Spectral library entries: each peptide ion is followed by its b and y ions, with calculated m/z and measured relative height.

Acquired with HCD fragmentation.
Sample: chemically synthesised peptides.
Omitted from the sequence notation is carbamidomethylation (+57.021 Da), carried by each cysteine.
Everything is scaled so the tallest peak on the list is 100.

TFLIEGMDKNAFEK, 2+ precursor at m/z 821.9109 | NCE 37
147.113=8 = y1+
249.123=100 = b2+
276.155=7 = y2+
362.207=33 = b3+
423.224=4 = y3+
475.292=2 = b4+
494.261=7 = y4+
520.247=4 = y9++
584.769=3 = y10++
608.304=12 = y5+
641.311=3 = y11++
736.399=11 = y6+
851.426=6 = y7+
907.423=1 = b8+
982.466=3 = y8+
1039.488=19 = y9+
1168.530=17 = y10+
1220.598=1 = b11+
1281.614=9 = y11+
1394.698=3 = y12+

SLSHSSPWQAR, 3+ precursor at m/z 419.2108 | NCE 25
175.119=12 = y1+
187.611=1 = y3++
201.123=15 = b2+
246.156=30 = y2+
300.143=1 = b6++
329.177=34 = y5++
348.669=9 = b7++
374.215=100 = y3+
425.214=6 = b4+
441.709=9 = b8++
484.738=8 = y8++
505.738=1 = b9++
512.246=4 = b5+
528.255=43 = y9++
560.294=36 = y4+
584.797=7 = y10++
599.278=29 = b6+
657.347=22 = y5+
696.331=8 = b7+
744.379=8 = y6+
831.411=22 = y7+
882.410=5 = b8+

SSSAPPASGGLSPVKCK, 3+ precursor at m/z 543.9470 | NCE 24
147.113=1 = y1+
175.071=9 = b2+
262.103=2 = b3+
307.143=1 = y2+
316.183=1 = y5++
333.140=4 = b4+
359.699=1 = y6++
430.193=1 = b5+
435.238=1 = y3+
473.263=1 = y9++
516.779=1 = y10++
552.298=1 = y11++
600.824=10 = y12++
631.360=1 = y5+
649.350=100 = y13++
684.869=11 = y14++
718.392=1 = y6+
728.385=32 = y15++
771.901=2 = y16++
945.519=1 = y9+
1032.551=1 = y10+
1200.641=1 = y12+

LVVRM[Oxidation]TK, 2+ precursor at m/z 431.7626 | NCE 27
147.113=32 = y1+
213.160=65 = b2+
248.160=9 = y2+
276.152=9 = y4++
325.686=14 = y5++
468.329=4 = b4+
551.297=19 = y4+
615.365=4 = b5+
650.365=100 = y5+
716.412=16 = b6+

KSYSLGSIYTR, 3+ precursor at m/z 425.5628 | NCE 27
175.119=12 = y1+
216.134=2 = b2+
220.119=5 = y3++
276.167=20 = y2+
276.661=4 = y4++
379.198=2 = b3+
439.230=100 = y3+
466.230=14 = b4+
552.314=20 = y4+
579.314=7 = b5+
636.335=9 = b6+
639.346=10 = y5+
696.367=18 = y6+
723.367=19 = b7+
836.451=3 = b8+

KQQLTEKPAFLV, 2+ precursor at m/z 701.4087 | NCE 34
118.086=15 = y1+
231.170=61 = y2+
257.161=74 = b2+
378.239=9 = y3+
385.219=59 = b3+
477.274=9 = b8++
498.303=57 = b4+
512.793=15 = b9++
546.329=100 = y5+
586.327=42 = b10++
599.351=28 = b5+
642.869=26 = b11++
674.424=33 = y6+
728.394=78 = b6+
803.466=22 = y7+
856.489=72 = b7+
904.514=45 = y8+
1017.598=32 = y9+
1024.579=27 = b9+
1145.656=26 = y10+
1171.647=20 = b10+
1273.715=12 = y11+

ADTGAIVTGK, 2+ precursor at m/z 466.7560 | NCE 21
147.113=4 = y1+
187.071=62 = b2+
204.134=12 = y2+
288.119=27 = b3+
305.182=30 = y3+
345.140=7 = b4+
373.724=81 = y8++
404.250=31 = y4+
416.178=18 = b5+
431.237=7 = y9++
517.334=48 = y5+
529.262=13 = b6+
588.372=31 = y6+
628.330=5 = b7+
645.393=79 = y7+
746.441=100 = y8+
861.468=15 = y9+

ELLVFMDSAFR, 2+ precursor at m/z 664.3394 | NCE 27
175.119=2 = y1+
243.134=36 = b2+
322.187=3 = y2+
356.218=32 = b3+
393.224=2 = y3+
437.200=3 = y7++
455.286=7 = b4+
480.257=9 = y4+
595.283=15 = y5+
602.355=2 = b5+
726.324=28 = y6+
873.392=100 = y7+
972.461=42 = y8+
1085.545=21 = y9+

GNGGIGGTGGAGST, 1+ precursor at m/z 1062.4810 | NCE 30
120.066=4 = y1+
229.093=8 = b3+
286.115=13 = b4+
335.156=8 = y4+
392.178=18 = y5+
399.199=11 = b5+
449.199=38 = y6+
550.247=36 = y7+
607.268=48 = y8+
614.289=22 = b8+
664.290=100 = y9+
671.311=9 = b9+
728.332=7 = b10+
777.374=22 = y10+
799.369=20 = b11+
834.395=23 = y11+
856.391=11 = b12+
891.417=33 = y12+
943.423=12 = b13+

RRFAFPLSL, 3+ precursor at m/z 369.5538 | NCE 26
132.102=59 = y1+
219.134=47 = y2+
339.695=100 = b5++
388.222=88 = b6++
444.764=93 = b7++
488.280=56 = b8++
678.383=7 = b5+

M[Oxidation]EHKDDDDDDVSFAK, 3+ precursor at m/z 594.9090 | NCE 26
147.113=35 = y1+
218.150=30 = y2+
277.085=14 = b2+
329.137=10 = b5++
365.218=20 = y3+
386.650=43 = b6++
391.190=6 = y7++
444.164=57 = b7++
452.250=74 = y4+
501.677=67 = b8++
551.319=57 = y5+
559.191=54 = b9++
616.704=95 = b10++
666.238=24 = b11++
666.346=59 = y6+
685.291=33 = y12++
709.754=22 = b12++
753.821=100 = y13++
772.293=6 = b6+
781.373=64 = y7+
783.288=7 = b13++
818.342=13 = y14++
818.807=24 = b14++
896.400=46 = y8+
1002.347=9 = b8+
1011.427=24 = y9+
1126.453=7 = y10+
1232.401=6 = b10+

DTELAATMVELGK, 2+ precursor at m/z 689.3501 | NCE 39
147.113=41 = y1+
204.134=90 = y2+
217.082=82 = b2+
317.218=100 = y3+
346.124=99 = b3+
446.261=73 = y4+
459.209=19 = b4+
530.246=10 = b5+
545.329=43 = y5+
676.370=25 = y6+
777.417=37 = y7+
848.455=43 = y8+
919.492=42 = y9+
1032.576=9 = y10+

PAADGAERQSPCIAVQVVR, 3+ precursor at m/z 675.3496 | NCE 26
169.097=34 = b2+
175.119=4 = y1+
240.134=15 = b3+
274.187=1 = y2+
300.695=1 = y5++
355.161=20 = b4+
373.256=2 = y3+
384.685=1 = b8++
412.183=2 = b5+
448.715=3 = b9++
483.220=4 = b6+
492.231=15 = b10++
501.314=8 = y4+
521.297=14 = y9++
540.757=2 = b11++
564.813=2 = y10++
600.383=11 = y5+
612.262=2 = b7+
620.772=17 = b12++
671.420=21 = y6+
677.314=10 = b13++
706.893=7 = y12++
712.833=11 = b14++
762.367=4 = b15++
771.414=10 = y13++
784.504=7 = y7+
806.933=8 = y14++
826.396=3 = b16++
835.444=48 = y15++
875.931=2 = b17++
892.957=40 = y16++
896.422=2 = b9+
925.465=1 = b18++
928.476=100 = y17++
944.535=4 = y8+
963.994=49 = y18++
983.454=7 = b10+
1041.587=10 = y9+
1128.619=1 = y10+